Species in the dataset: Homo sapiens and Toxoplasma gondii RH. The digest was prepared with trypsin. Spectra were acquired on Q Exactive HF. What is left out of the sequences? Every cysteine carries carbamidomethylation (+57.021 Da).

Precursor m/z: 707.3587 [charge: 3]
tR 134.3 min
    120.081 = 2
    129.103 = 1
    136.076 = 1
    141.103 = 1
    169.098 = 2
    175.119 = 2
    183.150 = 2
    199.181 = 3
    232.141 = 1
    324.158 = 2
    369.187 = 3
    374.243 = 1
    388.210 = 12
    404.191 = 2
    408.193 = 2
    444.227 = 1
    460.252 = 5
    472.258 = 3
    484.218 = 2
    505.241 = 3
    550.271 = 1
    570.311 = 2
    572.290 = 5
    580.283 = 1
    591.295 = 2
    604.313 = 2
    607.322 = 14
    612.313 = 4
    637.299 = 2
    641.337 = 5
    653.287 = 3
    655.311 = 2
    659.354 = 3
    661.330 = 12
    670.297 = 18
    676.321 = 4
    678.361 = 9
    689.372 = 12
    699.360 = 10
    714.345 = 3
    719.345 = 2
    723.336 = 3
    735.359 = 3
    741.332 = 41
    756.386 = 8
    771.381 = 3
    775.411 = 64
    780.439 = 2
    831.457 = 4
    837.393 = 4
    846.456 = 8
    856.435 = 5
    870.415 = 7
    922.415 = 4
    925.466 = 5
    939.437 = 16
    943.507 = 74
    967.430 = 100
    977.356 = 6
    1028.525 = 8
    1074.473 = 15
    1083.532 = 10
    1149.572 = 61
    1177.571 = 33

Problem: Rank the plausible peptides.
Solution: RPDWDAPEPIPAPAFGAQGK 99%

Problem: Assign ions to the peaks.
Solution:
460.252,y5+
607.322,y6+
678.361,y7+
775.411,y8+
388.210,y8++
846.456,y9+
943.507,y10+
472.258,y10++
369.187,b3+
670.297,b5+
741.332,b6+
967.430,b8+
484.218,b8++
1177.571,b10+
129.103,y1-H2O+
661.330,y7-NH3+
580.283,b10-H2O++
939.437,a8+
1149.572,a10+
141.103,int. AP-CO
169.098,int. AP
324.158,int. PEP
404.191,int. FGAQ
444.227,int. PAFGA
120.081,F immonium